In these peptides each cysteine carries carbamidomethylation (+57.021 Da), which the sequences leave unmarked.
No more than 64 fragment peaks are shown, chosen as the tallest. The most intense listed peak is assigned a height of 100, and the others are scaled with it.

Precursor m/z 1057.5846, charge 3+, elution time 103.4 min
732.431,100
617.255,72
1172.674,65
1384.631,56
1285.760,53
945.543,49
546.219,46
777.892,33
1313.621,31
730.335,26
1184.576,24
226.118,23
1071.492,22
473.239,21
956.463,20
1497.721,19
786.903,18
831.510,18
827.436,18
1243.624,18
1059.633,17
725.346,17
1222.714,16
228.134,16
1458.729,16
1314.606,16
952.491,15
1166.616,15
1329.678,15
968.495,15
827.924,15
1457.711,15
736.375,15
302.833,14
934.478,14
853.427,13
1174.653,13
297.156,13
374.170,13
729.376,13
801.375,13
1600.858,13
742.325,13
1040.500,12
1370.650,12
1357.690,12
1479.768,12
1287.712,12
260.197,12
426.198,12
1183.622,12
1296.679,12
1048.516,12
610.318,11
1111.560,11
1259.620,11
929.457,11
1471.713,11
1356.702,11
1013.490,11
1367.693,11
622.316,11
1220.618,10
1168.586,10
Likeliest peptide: TLPQAEALDKVYQIDTVINLNVPFEVIK 0.90
Modifications: none
Molecular formula: C146H236N34O44
Precursor mass error: +1.4 ppm
Intensity explained: 32%
Bonds covered: 8 of 27
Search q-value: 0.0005
Organism: Mus musculus
Observed mass: 3169.732 Da
Residues the ladder does not order: T1-Y12, I14-V17, N19-L20, P23-V26, I27-K28
Fragment ions:
* 260.197 = y2
* 297.156 = PQA internal
* 374.170 = PFE internal
* 426.198 = PQAE internal
* 473.239 = VPFE internal
* 610.318 = PQAEAL internal
* 622.316 = b6-H2O
* 729.376 = b13++
* 732.431 = y6
* 831.510 = y7
* 934.478 = b17-H2O++
* 945.543 = y8
* 1172.674 = y10
* 1285.760 = y11
* 1329.678 = b12

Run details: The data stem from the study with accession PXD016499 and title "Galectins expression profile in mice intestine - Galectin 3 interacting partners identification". Sample organism: Mus musculus. Recorded for this sample: strain: C57BL/6; material: jejunum enterocytes. Enzymatic digestion was performed using trypsin. Method used for fragmentation: HCD.